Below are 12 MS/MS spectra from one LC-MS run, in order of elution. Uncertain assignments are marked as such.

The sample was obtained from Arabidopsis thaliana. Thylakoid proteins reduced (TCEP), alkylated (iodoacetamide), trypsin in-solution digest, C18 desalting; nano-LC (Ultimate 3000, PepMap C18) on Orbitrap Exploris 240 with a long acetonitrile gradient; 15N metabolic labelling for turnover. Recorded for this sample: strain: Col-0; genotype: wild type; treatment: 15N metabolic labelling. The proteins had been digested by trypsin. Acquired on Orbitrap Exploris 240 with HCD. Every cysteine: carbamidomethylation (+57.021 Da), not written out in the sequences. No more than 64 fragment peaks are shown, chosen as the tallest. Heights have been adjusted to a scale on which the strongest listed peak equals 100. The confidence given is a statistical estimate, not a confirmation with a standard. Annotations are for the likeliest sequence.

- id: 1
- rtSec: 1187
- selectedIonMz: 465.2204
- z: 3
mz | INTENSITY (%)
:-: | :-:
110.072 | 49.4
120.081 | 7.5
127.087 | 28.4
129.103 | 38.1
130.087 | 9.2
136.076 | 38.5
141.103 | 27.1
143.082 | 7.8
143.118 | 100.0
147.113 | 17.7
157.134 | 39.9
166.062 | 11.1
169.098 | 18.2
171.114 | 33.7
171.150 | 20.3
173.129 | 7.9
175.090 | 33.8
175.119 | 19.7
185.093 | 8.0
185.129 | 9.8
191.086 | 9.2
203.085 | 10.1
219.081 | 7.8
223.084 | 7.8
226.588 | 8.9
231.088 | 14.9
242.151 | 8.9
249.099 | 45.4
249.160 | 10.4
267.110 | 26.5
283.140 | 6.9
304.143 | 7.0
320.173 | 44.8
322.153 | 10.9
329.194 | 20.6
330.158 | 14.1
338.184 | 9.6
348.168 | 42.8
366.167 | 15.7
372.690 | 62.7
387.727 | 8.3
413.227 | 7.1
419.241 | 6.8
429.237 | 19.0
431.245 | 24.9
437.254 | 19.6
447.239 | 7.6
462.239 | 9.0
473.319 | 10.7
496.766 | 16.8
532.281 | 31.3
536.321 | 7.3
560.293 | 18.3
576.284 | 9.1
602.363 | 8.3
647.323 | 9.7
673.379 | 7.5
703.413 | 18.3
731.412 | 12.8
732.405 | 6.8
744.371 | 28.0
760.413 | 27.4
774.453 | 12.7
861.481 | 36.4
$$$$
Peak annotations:
* 147.113 = y1
* 129.103 = y1-H2O
* 130.087 = y1-NH3
* 249.160 = a2
* 110.072 = imm. H
* 136.076 = imm. Y
Peptide: LYSMEEAATHNK 0.60 / another sequence or form 0.40
Observed mass: 1392.639 Da

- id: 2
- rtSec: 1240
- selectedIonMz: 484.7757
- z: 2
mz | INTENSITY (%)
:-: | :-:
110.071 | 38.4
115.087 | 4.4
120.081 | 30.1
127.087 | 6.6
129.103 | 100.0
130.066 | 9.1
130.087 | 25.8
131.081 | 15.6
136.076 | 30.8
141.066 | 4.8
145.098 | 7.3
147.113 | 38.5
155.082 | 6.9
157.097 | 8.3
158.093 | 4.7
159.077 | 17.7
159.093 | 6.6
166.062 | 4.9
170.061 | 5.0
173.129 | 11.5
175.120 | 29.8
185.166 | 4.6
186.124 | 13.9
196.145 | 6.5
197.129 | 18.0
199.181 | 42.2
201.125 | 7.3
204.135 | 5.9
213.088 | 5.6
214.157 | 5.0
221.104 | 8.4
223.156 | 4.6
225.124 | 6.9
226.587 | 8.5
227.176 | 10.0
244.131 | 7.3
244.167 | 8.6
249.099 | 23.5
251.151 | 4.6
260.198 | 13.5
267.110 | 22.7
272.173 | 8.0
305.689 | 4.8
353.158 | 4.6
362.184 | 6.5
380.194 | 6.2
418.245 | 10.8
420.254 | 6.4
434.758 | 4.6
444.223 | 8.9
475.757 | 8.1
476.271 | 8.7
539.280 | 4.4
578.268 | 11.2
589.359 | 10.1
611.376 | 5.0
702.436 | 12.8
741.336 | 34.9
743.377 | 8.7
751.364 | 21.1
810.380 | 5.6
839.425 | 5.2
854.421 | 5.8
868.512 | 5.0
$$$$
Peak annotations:
* 147.113 = y1
* 260.198 = y2
* 476.271 = y4
* 589.359 = y5
* 702.436 = y6
* 420.254 = y7++
* 267.110 = b2
* 380.194 = b3
* 129.103 = y1-H2O
* 130.087 = y1-NH3
* 249.099 = b2-H2O
* 362.184 = b3-H2O
* 110.071 = imm. H
Peptide: EHIISELK 0.99
Formula: C43H73N11O14
Theoretical neutral mass: 967.5338 Da
Precursor mass error: +3.1 ppm
Backbone bonds with an ion: 6 of 7
Observed mass: 967.537 Da

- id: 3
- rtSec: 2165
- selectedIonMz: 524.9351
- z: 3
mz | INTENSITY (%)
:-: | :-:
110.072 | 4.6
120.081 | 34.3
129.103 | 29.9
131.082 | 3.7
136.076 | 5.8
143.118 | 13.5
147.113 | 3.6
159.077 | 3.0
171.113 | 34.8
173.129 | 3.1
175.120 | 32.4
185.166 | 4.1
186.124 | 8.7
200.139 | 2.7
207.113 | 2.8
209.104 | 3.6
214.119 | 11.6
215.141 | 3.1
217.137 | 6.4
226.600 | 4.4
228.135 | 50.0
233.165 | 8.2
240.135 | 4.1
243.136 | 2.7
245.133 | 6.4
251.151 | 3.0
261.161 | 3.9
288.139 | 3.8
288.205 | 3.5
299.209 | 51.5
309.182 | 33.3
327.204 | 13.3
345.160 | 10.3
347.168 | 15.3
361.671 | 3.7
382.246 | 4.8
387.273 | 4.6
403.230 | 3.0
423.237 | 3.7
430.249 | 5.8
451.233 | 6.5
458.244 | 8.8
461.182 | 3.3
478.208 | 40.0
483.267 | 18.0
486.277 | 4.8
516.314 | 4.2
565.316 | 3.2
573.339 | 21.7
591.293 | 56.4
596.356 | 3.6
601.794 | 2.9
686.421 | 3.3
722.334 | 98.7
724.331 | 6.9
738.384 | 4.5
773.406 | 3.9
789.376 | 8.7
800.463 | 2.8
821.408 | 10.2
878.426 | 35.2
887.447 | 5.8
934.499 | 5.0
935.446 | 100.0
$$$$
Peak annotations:
* 147.113 = y1
* 738.384 = y6
* 601.794 = y10++
* 159.077 = b2
* 129.103 = y1-H2O
* 240.135 = b3-H2O
* 131.082 = a2
* 120.081 = imm. F
Peptide: GTVLTSFEFDSNKK 0.90
Formula: C70H109N17O24
Theoretical neutral mass: 1571.7831 Da
Precursor mass error: +0.2 ppm
Backbone bonds with an ion: 4 of 13
Observed mass: 1571.783 Da
Likely interfering peptide: IGGVMIMGDR (2+), giving b2 171.113, y1 175.120, b3 228.135, b4 327.204, y3 347.168, b5 458.244, y4 478.208, y5 591.293, y6 722.334, y8 878.426, y9 935.446

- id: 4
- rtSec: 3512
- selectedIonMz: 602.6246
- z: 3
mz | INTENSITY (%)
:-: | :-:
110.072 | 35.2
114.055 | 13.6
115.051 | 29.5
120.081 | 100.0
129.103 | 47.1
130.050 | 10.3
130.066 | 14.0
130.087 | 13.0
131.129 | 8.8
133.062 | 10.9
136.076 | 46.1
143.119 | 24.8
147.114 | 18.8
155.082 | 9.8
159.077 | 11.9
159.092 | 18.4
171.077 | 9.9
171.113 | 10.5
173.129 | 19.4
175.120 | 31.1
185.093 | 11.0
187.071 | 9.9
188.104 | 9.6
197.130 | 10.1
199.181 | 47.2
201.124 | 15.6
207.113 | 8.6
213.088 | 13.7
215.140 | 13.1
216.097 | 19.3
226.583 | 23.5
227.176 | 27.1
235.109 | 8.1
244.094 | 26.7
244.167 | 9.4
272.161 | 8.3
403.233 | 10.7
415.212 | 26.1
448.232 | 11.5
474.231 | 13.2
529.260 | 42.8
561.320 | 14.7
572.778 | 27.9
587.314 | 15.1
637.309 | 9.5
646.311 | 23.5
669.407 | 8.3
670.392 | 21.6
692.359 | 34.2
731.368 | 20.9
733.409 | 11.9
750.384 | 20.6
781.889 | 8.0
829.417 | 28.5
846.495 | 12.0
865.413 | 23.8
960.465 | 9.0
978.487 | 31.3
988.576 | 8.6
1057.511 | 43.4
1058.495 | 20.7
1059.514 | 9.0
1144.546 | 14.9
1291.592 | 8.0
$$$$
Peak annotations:
* 175.120 = y1
* 448.232 = y3
* 561.320 = y4
* 692.359 = y5
* 829.417 = y6
* 415.212 = y6++
* 960.465 = y7
* 1057.511 = y8
* 529.260 = y8++
* 1144.546 = y9
* 572.778 = y9++
* 646.311 = y10++
* 731.368 = y12++
* 781.889 = y13++
* 115.051 = b2
* 244.094 = b3
* 637.309 = y10-H2O++
* 216.097 = a3
* 143.119 = internal GI-CO
* 159.077 = internal TG
* 171.113 = internal GI
* 185.093 = internal SP
* 187.071 = internal GE
* 207.113 = internal FS-CO
* 235.109 = internal FS
* 272.161 = internal TGI
* 110.072 = imm. H
* 120.081 = imm. F
Peptide: GGETGIFSPMHMILCR 0.99
Formula: C77H124N22O22S3
Theoretical neutral mass: 1804.8423 Da
Precursor mass error: +5.4 ppm
Backbone bonds with an ion: 12 of 15
Observed mass: 1804.852 Da
Likely interfering peptide: LLLDYLSPDR (2+), giving b2 227.176, y4 474.231, y5 587.314, y6 750.384, y7 865.413, y8 978.487

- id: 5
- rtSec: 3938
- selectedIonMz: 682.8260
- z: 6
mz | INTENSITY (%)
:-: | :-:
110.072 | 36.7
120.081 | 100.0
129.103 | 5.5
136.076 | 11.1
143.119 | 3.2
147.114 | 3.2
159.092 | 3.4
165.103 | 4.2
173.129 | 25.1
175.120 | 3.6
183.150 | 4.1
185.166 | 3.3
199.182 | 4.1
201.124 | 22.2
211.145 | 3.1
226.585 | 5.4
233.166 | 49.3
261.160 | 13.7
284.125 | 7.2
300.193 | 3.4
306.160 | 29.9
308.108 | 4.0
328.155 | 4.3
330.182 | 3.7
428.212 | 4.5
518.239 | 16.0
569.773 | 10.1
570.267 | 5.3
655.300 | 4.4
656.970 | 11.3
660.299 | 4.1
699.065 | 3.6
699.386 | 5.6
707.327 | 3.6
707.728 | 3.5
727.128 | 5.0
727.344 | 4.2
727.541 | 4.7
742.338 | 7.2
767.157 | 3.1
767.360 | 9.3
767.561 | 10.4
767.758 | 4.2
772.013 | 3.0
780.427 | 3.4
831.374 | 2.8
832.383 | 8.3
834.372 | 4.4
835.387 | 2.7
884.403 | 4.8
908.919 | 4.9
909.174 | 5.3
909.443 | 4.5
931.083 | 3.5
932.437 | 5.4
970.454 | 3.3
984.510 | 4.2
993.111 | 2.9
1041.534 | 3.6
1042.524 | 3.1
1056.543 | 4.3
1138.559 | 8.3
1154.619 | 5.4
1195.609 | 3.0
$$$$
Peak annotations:
* 175.120 = y1
* 306.160 = y2
* 518.239 = y4
* 655.300 = y5
* 328.155 = y5++
* 742.338 = y6
* 428.212 = y7++
* 970.454 = y8
* 569.773 = y10++
* 656.970 = y17+++
* 772.013 = y20+++
* 931.083 = y24+++
* 261.160 = b2
* 832.383 = y15-H2O++
* 330.182 = b3-H2O
* 1056.543 = b9-H2O
* 233.166 = a2
* 173.129 = internal LS-CO
* 201.124 = internal LS
* 284.125 = internal PAD
* 300.193 = internal SIV
* 110.072 = imm. H
* 120.081 = imm. F
* 136.076 = imm. Y
* 159.092 = imm. W
Peptide: FLSIVYDHVINPGHWTEDMRDDALEPADLSHPDMR 0.90
Formula: C180H267N49O57S2
Theoretical neutral mass: 4090.8942 Da
Precursor mass error: +4.4 ppm
Backbone bonds with an ion: 12 of 34
Observed mass: 4090.912 Da

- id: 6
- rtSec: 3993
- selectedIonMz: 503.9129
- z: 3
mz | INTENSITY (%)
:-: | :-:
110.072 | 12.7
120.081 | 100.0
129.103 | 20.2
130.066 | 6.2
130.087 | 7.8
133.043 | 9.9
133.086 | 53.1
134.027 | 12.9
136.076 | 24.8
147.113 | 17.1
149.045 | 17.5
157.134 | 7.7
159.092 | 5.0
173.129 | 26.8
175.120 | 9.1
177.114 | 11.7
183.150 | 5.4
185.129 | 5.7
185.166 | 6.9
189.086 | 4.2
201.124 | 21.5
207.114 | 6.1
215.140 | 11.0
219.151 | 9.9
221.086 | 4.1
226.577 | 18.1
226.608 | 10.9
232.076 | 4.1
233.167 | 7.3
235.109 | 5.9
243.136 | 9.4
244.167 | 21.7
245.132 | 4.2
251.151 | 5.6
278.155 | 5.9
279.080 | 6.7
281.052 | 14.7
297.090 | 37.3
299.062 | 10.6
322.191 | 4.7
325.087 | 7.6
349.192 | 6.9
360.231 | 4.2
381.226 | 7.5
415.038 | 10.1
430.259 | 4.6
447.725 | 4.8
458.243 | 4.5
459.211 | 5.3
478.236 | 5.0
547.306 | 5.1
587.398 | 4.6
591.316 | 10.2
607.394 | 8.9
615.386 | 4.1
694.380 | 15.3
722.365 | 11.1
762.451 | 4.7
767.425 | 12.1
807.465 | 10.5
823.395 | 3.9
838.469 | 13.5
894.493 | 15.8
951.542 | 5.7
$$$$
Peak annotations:
* 147.113 = y1
* 278.155 = y2
* 349.192 = y3
* 478.236 = y4
* 591.316 = y5
* 722.365 = y6
* 243.136 = b2
* 459.211 = b4
* 129.103 = y1-H2O
* 130.087 = y1-NH3
* 215.140 = a2
Peptide: IETDLSEMIEAMK 0.90
Formula: C63H108N14O24S2
Theoretical neutral mass: 1508.7102 Da
Precursor mass error: +4.4 ppm
Backbone bonds with an ion: 8 of 12
Observed mass: 1508.717 Da

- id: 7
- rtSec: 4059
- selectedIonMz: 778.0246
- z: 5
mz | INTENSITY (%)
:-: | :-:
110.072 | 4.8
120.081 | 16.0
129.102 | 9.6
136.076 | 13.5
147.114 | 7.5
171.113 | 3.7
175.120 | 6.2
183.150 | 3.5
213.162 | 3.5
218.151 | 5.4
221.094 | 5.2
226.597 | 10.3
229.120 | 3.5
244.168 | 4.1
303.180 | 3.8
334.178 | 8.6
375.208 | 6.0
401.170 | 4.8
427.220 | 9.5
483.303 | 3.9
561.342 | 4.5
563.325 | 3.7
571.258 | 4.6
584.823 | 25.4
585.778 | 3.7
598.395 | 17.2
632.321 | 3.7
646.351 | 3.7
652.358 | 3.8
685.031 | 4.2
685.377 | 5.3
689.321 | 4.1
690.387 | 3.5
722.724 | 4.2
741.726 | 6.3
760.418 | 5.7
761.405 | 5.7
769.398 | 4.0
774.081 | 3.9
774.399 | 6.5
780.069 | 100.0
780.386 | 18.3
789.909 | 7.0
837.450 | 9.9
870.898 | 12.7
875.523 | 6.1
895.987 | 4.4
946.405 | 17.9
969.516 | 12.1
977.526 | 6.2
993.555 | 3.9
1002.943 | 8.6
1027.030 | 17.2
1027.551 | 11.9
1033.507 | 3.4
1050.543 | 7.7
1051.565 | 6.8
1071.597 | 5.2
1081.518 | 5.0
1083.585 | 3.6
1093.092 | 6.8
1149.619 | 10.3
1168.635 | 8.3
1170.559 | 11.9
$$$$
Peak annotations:
* 175.120 = y1
* 561.342 = y5
* 690.387 = y6
* 837.450 = y7
* 993.555 = y9
* 1050.543 = y10
* 977.526 = b18++
* 685.031 = b19+++
* 1083.585 = b20-H2O++
* 110.072 = imm. H
* 120.081 = imm. F
Peptide: IFHNPHVNVANPKPTSTVVMIPTIDLGGVFESTVVR 0.60 / another sequence or form 0.40
Observed mass: 3885.087 Da

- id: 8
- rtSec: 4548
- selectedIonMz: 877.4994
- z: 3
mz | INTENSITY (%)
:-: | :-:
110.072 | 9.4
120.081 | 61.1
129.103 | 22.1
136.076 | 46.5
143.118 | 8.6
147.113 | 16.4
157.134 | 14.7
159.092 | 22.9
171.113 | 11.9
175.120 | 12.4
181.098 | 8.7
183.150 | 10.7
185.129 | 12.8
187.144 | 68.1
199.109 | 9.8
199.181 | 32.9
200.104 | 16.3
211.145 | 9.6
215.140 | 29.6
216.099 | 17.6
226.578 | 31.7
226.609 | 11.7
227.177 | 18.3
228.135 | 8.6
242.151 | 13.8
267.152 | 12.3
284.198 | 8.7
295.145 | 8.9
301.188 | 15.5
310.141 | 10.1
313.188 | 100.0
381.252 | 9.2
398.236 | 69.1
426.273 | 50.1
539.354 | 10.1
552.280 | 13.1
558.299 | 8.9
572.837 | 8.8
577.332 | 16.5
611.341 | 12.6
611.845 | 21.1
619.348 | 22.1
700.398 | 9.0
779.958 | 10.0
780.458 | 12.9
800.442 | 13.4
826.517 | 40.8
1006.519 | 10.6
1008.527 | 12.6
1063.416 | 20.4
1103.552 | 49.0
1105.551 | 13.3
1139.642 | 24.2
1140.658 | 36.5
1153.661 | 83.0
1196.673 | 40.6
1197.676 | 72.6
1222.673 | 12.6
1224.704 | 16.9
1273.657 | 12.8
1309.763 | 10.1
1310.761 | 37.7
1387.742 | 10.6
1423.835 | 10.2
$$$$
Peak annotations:
* 175.120 = y1
* 826.517 = y7
* 1153.661 = y10
* 577.332 = y10++
* 1224.704 = y11
* 1387.742 = y12
* 211.145 = b2
* 700.398 = b6
* 183.150 = a2
* 284.198 = internal VLA
* 120.081 = imm. F
* 136.076 = imm. Y
Peptide: LPVDKFPYVLAYAPTEPILVQTR 0.90
Formula: C126H196N28O33
Theoretical neutral mass: 2629.4520 Da
Precursor mass error: +9.3 ppm
Backbone bonds with an ion: 7 of 22
Observed mass: 2629.476 Da

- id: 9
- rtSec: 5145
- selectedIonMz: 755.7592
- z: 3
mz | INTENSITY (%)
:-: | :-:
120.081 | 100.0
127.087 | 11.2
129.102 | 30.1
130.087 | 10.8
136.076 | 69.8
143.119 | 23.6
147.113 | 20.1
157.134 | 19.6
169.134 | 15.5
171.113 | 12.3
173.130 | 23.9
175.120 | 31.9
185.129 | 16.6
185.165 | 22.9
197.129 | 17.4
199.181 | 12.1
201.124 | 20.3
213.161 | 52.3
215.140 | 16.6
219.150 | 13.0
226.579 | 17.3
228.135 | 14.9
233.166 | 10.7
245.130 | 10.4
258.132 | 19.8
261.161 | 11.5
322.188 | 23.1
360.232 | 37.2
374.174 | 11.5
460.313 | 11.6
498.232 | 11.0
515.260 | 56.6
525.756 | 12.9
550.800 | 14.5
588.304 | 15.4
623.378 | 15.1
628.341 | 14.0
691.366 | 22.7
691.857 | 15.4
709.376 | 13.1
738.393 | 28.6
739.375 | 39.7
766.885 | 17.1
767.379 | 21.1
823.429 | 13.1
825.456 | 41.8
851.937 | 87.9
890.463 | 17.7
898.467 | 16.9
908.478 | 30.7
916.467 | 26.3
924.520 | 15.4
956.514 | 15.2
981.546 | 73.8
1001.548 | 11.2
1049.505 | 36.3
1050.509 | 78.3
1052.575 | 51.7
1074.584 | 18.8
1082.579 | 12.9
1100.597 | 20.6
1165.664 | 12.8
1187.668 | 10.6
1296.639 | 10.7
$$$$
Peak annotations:
* 147.113 = y1
* 460.313 = y4
* 623.378 = y5
* 825.456 = y7
* 924.520 = y8
* 981.546 = y9
* 1052.575 = y10
* 1165.664 = y11
* 201.124 = b2
* 588.304 = b6
* 916.467 = b10
* 1100.597 = b12
* 129.102 = y1-H2O
* 130.087 = y1-NH3
* 898.467 = b10-H2O
* 1082.579 = b12-H2O
* 173.130 = a2
* 228.135 = internal GIG
* 136.076 = imm. Y
Peptide: ISTQTGIGTGIAIAGVAMYSIIK 0.99
Formula: C101H173N25O31S
Theoretical neutral mass: 2264.2450 Da
Precursor mass error: +4.7 ppm
Backbone bonds with an ion: 11 of 22
Observed mass: 2264.256 Da

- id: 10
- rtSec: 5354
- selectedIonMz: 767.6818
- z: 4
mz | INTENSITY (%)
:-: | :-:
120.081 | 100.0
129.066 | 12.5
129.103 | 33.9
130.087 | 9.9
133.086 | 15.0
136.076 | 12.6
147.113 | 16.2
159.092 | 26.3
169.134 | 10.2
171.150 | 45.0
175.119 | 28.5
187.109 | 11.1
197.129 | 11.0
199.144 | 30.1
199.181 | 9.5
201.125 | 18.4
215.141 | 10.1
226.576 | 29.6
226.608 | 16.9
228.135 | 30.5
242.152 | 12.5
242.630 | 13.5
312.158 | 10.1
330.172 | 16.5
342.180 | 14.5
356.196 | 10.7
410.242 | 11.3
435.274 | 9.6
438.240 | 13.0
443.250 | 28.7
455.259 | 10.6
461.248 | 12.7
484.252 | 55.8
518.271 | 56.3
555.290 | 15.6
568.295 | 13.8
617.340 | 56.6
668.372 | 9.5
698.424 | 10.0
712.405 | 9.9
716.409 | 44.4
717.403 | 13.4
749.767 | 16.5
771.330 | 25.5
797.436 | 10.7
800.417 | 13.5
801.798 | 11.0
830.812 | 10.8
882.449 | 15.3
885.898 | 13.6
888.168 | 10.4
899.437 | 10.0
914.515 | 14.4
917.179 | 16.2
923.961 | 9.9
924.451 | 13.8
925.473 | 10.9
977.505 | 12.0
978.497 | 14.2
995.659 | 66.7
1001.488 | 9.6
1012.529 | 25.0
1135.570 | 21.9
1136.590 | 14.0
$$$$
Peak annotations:
* 175.119 = y1
* 461.248 = y4
* 518.271 = y5
* 617.340 = y6
* 716.409 = y7
* 800.417 = y16++
* 199.144 = b2
* 914.515 = b9
* 484.252 = b5-H2O
* 171.150 = a2
* 443.250 = internal TDLL
* 120.081 = imm. F
Peptide: VVMATDLLALTVLKPPGEFGADIVVGSAQR 0.90
Formula: C138H231N35O41S
Theoretical neutral mass: 3066.6787 Da
Precursor mass error: +6.3 ppm
Backbone bonds with an ion: 8 of 29
Observed mass: 3066.698 Da

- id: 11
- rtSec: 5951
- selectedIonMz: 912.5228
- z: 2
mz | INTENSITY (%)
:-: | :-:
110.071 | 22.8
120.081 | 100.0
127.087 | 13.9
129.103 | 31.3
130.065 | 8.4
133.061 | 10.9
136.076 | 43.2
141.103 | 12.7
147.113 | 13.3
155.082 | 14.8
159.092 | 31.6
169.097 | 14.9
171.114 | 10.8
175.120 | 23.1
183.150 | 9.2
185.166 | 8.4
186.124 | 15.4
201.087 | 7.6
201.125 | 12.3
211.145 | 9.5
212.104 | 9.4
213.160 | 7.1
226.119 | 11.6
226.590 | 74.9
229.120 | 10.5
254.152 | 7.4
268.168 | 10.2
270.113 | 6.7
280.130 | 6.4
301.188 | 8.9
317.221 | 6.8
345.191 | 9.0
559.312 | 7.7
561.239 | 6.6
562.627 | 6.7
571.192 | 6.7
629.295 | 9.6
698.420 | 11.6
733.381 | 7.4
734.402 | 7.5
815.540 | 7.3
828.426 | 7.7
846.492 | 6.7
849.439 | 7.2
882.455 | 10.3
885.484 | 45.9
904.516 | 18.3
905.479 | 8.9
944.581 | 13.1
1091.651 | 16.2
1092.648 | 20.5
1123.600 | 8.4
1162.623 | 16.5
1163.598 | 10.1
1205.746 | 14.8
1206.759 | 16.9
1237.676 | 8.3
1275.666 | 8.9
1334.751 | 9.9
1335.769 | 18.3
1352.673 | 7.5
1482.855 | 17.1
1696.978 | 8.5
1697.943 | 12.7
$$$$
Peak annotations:
* 175.120 = y1
* 815.540 = y7
* 944.581 = y8
* 1091.651 = y9
* 186.124 = b2
* 169.097 = b2-NH3
* 120.081 = imm. F
* 1092.648 = y9 isotope
Peptide: KGSAFELFELLTSLIR 0.90
Formula: C85H138N20O24
Theoretical neutral mass: 1823.0193 Da
Precursor mass error: +6.4 ppm
Backbone bonds with an ion: 5 of 15
Observed mass: 1823.031 Da

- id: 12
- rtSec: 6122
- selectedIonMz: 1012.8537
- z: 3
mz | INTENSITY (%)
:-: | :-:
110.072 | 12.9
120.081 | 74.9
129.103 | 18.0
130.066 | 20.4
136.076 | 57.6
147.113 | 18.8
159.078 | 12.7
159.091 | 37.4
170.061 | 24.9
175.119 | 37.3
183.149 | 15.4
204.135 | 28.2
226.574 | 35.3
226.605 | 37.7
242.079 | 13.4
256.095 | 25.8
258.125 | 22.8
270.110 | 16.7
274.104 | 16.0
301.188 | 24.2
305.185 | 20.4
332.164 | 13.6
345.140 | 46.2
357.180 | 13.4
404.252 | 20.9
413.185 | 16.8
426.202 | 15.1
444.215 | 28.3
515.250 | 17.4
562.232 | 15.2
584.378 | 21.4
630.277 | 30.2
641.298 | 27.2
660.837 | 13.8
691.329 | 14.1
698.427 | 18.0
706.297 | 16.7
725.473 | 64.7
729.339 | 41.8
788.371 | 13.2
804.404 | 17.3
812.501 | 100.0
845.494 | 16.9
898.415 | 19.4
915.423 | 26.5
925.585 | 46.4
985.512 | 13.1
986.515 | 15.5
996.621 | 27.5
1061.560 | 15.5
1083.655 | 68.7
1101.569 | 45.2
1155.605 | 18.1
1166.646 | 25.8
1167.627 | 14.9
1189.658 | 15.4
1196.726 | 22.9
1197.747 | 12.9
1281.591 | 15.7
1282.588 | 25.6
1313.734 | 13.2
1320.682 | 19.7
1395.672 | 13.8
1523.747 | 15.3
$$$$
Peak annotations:
* 175.119 = y1
* 725.473 = y6
* 812.501 = y7
* 925.585 = y8
* 996.621 = y9
* 1083.655 = y10
* 1196.726 = y11
* 1061.560 = y20++
* 274.104 = b3
* 345.140 = b4
* 444.215 = b5
* 515.250 = b6
* 630.277 = b7
* 729.339 = b8
* 915.423 = b9
* 256.095 = b3-H2O
* 426.202 = b5-H2O
* 159.078 = internal SA
* 357.180 = internal AVAD
* 120.081 = imm. F
* 136.076 = imm. Y
* 159.091 = imm. W
Peptide: DSAAVADVWPSTSAFDGYLSALSPIQLVR 0.99
Formula: C137H210N34O44
Theoretical neutral mass: 3035.5240 Da
Precursor mass error: +5.0 ppm
Backbone bonds with an ion: 14 of 28
Observed mass: 3035.539 Da